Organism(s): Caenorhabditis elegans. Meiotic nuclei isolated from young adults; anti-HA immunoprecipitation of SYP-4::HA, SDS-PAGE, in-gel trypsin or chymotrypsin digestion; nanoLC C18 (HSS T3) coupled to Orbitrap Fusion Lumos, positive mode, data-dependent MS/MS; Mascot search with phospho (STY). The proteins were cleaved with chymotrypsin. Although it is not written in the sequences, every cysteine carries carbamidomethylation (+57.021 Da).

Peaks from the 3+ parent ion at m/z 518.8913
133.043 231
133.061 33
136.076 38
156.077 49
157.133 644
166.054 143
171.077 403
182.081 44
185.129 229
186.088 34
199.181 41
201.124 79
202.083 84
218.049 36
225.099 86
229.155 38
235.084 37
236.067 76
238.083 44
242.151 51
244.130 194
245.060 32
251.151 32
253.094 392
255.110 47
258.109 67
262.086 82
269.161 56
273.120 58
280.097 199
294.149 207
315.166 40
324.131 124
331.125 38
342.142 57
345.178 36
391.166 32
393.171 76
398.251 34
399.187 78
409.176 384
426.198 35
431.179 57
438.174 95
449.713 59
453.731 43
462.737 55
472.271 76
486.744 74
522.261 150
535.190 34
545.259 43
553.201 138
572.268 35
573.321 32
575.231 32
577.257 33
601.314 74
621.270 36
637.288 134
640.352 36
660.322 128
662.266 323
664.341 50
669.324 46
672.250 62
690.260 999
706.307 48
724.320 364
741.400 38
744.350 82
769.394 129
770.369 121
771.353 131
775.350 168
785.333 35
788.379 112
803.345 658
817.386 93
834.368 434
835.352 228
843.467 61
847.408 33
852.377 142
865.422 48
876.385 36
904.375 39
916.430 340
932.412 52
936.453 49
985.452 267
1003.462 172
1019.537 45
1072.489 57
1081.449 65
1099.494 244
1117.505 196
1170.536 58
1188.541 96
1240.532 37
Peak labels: C(cam) immonium 133.043, a(2) 225.099, b(2)-H2O 235.084, b(2) 253.094, int(SNA-H2O) 255.110, y(2)-H2O 262.086, int(SNA) 273.120, y(2) 280.097, int(ISN) 315.166, b(3) 324.131, b(7)-H2O²⁺ 393.171, b(4) 438.174, b(8)-H2O²⁺ 449.713, b(5)-H2O 535.190, b(5) 553.201, a(6) 662.266, b(6)-H2O 672.250, b(6) 690.260, a(7) 775.350, b(7)-H2O 785.333, b(7) 803.345, y(8)-H2O 847.408, b(8) 916.430, b(9)-H2O 985.452, b(9) 1003.462, b(10)-H2O 1099.494, b(10) 1117.505, b(11)-H2O 1170.536, b(11) 1188.541
Plausible peptides:
1) DHANDHIISNASCT [0.99]
Modifications: only the fixed ones | Chemical formula: C61H95N21O25S | Monoisotopic mass: 1553.6529 Da | Intensity explained: 44% | Backbone bonds with an ion: 11 of 13 | Precursor neutral mass: 1553.652 Da | Termini: one end was not made by the enzyme | Residues whose order the peaks leave open: D1-H2, C13-T14